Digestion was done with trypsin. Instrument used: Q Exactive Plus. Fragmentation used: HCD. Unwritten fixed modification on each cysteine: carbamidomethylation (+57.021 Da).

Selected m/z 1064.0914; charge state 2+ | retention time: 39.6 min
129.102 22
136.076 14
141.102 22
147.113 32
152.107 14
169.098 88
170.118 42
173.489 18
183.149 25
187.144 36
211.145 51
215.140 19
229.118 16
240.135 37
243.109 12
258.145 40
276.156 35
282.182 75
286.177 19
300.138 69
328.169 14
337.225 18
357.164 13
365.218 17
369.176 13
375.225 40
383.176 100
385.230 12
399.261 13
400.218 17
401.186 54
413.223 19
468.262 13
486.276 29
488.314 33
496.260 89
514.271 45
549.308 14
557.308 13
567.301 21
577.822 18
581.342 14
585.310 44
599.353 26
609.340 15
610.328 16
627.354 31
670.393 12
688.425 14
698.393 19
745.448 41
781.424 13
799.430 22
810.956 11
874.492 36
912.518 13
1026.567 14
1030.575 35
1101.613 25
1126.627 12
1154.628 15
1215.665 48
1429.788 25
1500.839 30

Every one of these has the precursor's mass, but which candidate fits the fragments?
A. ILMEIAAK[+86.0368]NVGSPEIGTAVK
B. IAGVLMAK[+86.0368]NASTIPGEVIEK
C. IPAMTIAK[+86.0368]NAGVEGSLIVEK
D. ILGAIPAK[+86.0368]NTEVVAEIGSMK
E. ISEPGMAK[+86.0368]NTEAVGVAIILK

Candidate C, IPAMTIAK[+86.0368]NAGVEGSLIVEK. Compare the matched b and y ions: 1 for A, 3 for B, 23 for C, 1 for D and 1 for E.

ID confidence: 0.90
Labelled peaks:
129.102 y1-H2O
141.102 internal PA-CO
147.113 y1
169.098 internal PA
183.149 a2
187.144 internal TI-CO
211.145 b2
215.140 internal TI
229.118 internal VE
243.109 internal NAG
258.145 y2-H2O
276.156 y2
282.182 b3
286.177 internal AK[+86.0368]
300.138 internal PAM
375.225 y3
385.230 a4
399.261 internal IAK[+86.0368]
400.218 internal AK[+86.0368]N
401.186 internal PAMT
413.223 b4
486.276 a5
488.314 y4
496.260 b5-H2O
514.271 b5
549.308 b10++
577.822 b11++
585.310 internal PAMTIA
609.340 b6-H2O
627.354 b6
670.393 a7
688.425 y6
698.393 b7
745.448 y7
874.492 y8
912.518 b8
1026.567 b9
1030.575 y10
1101.613 y11
1126.627 a11
1154.628 b11
1215.665 y12
1429.788 y13
1500.839 y14